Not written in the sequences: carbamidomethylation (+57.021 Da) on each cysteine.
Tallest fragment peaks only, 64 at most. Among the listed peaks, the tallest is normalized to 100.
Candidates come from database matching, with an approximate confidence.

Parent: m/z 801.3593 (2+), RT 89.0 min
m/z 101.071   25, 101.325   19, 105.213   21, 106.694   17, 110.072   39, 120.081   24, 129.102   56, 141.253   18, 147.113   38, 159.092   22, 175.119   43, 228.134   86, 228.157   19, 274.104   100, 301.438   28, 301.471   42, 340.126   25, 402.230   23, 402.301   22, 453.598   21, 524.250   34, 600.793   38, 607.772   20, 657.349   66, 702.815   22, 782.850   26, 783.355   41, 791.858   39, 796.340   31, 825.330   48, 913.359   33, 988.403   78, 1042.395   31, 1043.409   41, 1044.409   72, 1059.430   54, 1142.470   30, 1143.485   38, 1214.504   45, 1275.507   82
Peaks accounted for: 175.12 is y1+ +R, 524.25 is y4+ +DFS, 825.33 is y7+ +GED, 988.40 is y8+ +Y, 1059.43 is y9+ +A, 1275.51 is y11+ +SE, 228.13 is b3+ +GGL, 1042.40 is y9-NH3+, 120.08 is immonium F
Call: GGLVSEAYGEDDFSR
Estimated probability: 99%
Modifications: none
Theoretical neutral mass: 1600.7005 Da
Error: +2.2 ppm
Share of listed intensity explained: 31%
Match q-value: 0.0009
Precursor neutral mass: 1600.704 Da
Stretches of unproven order: G1-L3, S5-E6, G9-D11, D12-S14

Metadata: The sample under study is from Sus scrofa domesticus. Protease: trypsin. These are HCD spectra acquired on Q Exactive HF.